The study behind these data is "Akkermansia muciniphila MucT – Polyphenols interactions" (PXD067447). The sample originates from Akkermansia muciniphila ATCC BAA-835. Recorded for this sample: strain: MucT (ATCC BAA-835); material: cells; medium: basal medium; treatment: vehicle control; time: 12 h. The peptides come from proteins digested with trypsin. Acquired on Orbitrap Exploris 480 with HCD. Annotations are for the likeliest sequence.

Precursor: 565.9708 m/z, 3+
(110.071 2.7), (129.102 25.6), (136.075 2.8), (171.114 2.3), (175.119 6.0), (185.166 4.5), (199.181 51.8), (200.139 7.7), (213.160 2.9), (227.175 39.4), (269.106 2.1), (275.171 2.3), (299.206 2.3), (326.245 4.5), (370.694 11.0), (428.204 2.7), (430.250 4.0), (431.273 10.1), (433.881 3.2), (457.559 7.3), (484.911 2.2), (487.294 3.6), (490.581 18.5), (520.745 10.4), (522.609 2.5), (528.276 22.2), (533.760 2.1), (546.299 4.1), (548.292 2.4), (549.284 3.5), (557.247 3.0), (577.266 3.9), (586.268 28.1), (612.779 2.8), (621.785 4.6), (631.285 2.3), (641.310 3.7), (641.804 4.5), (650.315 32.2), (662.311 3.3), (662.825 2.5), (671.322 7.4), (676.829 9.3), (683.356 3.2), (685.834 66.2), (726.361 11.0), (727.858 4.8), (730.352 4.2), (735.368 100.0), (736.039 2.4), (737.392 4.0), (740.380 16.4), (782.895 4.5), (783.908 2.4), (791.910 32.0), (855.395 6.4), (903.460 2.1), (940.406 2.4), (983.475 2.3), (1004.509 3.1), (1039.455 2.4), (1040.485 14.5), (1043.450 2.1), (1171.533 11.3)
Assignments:
m/z 275.171: y3 +GAK
m/z 431.273: y4 +R
m/z 546.299: y5 +D
m/z 683.356: y6 +H
m/z 740.380: y7 +G
m/z 370.694: y7++
m/z 428.204: y8++ +D
m/z 983.475: y9 +Q
m/z 1040.485: y10 +G
m/z 520.745: y10++
m/z 1171.533: y11 +M
m/z 586.268: y11++
m/z 650.315: y12++ +K
m/z 685.834: y13++ +A
m/z 457.559: y13+++
m/z 735.368: y14++ +V
m/z 490.581: y14+++
m/z 791.910: y15++ +L
m/z 528.276: y15+++
m/z 227.175: b2 +IL
m/z 326.245: b3 +V
m/z 129.102: y1-H2O
m/z 200.139: y2-H2O
m/z 577.266: y11-H2O++
m/z 641.310: y12-H2O++
m/z 641.804: y12-NH3++
m/z 676.829: y13-H2O++
m/z 726.361: y14-H2O++
m/z 782.895: y15-H2O++
m/z 199.181: a2
m/z 171.114: int. VA
m/z 185.166: int. LV-CO
m/z 213.160: int. LV
m/z 299.206: int. VAK
m/z 430.250: int. VAKM
m/z 110.071: immonium H
Likeliest peptide: ILVAKMGQDGHDRGAK
Confidence in the match: 0.99
Other possibilities: none found
Monoisotopic mass: 1694.8886 Da
Mass error: +1.1 ppm
Bonds covered: 13 of 15
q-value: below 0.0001
Taxon: Akkermansia muciniphila
Measured neutral mass: 1694.891 Da
Stretches of unproven order: G14-K16